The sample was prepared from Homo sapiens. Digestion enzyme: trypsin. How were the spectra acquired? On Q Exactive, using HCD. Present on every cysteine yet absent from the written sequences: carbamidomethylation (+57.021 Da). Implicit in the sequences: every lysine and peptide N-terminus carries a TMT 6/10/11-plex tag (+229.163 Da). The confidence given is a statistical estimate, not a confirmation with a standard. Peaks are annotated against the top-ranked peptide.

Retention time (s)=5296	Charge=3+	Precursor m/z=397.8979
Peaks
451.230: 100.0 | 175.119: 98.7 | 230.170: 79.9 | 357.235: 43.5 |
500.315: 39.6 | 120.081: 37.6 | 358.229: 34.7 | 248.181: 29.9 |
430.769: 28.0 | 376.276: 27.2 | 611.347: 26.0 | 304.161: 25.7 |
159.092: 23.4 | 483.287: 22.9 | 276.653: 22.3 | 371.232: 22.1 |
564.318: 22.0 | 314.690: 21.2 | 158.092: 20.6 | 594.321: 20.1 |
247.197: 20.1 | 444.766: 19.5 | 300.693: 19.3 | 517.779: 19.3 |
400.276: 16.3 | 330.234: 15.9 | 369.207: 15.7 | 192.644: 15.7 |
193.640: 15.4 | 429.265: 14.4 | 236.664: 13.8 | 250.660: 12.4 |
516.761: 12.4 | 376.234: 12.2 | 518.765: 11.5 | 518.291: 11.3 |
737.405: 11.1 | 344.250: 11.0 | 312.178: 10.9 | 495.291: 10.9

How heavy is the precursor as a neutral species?
1190.672 Da, from (m/z − 1.00728) × 3.

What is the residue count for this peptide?
The peptide is 7 residues long.

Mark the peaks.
{"y1": 175.119, "y2": 304.161, "y3": 451.230, "y4": 564.318, "b1^2": 193.640, "b2": 500.315, "b2^2": 250.660, "b3^2": 314.690, "b4^2": 371.232, "b5^2": 444.766, "y1-NH3": 158.092, "b2-NH3": 483.287, "b3-NH3": 611.347, "Imm-F": 120.081, "tag ion": 230.170}

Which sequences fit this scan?
RNQLFER [99%]

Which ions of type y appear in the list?
y1, y2, y3 and y4.

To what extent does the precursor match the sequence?
Calculation gives m/z 397.8980, hence an error of -0.4 ppm.